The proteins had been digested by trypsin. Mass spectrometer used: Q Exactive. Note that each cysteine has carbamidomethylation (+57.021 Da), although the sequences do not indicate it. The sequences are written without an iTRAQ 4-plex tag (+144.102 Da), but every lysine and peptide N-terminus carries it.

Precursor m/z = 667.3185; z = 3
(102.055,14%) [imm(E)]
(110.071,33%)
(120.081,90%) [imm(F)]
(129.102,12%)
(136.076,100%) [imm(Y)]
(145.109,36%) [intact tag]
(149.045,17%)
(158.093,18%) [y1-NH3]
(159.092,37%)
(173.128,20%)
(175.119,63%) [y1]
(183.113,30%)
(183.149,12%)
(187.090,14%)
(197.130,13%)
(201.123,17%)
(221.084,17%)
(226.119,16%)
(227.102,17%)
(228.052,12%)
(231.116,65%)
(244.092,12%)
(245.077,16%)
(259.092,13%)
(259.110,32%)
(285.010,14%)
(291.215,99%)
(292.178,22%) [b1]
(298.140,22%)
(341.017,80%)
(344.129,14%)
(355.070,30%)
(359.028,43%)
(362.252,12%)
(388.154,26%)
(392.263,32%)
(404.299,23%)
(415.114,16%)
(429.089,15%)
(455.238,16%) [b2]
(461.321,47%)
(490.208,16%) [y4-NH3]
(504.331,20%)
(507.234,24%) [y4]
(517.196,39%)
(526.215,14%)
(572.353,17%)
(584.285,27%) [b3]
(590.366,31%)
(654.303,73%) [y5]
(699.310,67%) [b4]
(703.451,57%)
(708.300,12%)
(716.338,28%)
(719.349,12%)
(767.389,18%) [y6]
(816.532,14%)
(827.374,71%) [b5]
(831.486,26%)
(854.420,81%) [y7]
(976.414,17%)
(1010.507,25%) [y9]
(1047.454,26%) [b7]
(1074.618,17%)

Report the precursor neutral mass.
Result 1998.934 Da; calc: (m/z − 1.00728) × 3.

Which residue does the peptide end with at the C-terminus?
R, arginine.

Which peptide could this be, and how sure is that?
FYEDQYGVSLFNSMR
Certainty: confident, 99%